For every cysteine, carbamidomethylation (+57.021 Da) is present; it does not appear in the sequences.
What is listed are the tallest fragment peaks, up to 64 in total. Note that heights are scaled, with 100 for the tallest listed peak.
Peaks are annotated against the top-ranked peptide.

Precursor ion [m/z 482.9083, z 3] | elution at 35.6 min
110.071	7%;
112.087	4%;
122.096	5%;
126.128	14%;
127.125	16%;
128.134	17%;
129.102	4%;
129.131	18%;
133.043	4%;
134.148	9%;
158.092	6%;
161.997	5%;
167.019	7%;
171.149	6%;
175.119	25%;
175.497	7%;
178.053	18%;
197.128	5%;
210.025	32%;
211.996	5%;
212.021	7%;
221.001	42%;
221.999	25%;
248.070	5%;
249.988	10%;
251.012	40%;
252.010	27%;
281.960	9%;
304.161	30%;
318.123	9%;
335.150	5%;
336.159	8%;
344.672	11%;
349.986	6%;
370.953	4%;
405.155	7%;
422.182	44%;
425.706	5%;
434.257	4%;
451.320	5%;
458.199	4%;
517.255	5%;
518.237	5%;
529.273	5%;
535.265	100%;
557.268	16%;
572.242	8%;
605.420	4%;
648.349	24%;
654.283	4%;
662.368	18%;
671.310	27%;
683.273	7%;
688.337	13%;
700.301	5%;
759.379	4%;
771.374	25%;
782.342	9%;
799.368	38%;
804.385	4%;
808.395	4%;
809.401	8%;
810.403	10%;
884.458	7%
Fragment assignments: {"112.087": "imm R-NH3", "133.043": "imm C(cam)", "158.092": "y1-NH3", "175.119": "y1", "318.123": "y2-NH3", "335.150": "y2", "336.159": "b6++", "405.155": "y3-NH3", "422.182": "y3", "458.199": "internal DRGE", "517.255": "y4-H2O", "518.237": "y4-NH3", "529.273": "a5", "535.265": "y4", "557.268": "b5", "648.349": "y5", "654.283": "b6-NH3", "671.310": "b6", "759.379": "y6-NH3", "771.374": "a7", "782.342": "b7-NH3", "799.368": "b7"}
Proposed peptide: VDRGENQILSCR (confidence 99%)
Mods: only the fixed ones; Calculated monoisotopic mass: 1445.7045 Da; Precursor error: -1.0 ppm; Explained intensity: 43%; Bonds covered: 7 of 11; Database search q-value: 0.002; Source protein: Urea transporter 1 (Slc14a1, Q8VHL0); Protein positions: 10-21; Precursor neutral mass: 1445.703 Da; Stretches of unproven order: V1-E5

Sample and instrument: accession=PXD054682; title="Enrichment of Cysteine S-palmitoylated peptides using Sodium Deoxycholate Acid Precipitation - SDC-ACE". The study's record names Acyrthosiphon pisum and Mus musculus. Recorded for this sample: material: tissue membrane protein fraction (pooled TMT mix of six tissues); tmt channels: kidney, heart, brain, liver, brown adipose tissue, white adipose tissue (2 replicates each), tissue mixture; extract: SDC-ACE enriched de-palmitoylated peptides; method: TMTpro labelling, high pH RP fractionation, Orbitrap Exploris 480, HCD; fraction: high pH fraction 01. Digestion protease: trypsin. Acquired with HCD fragmentation.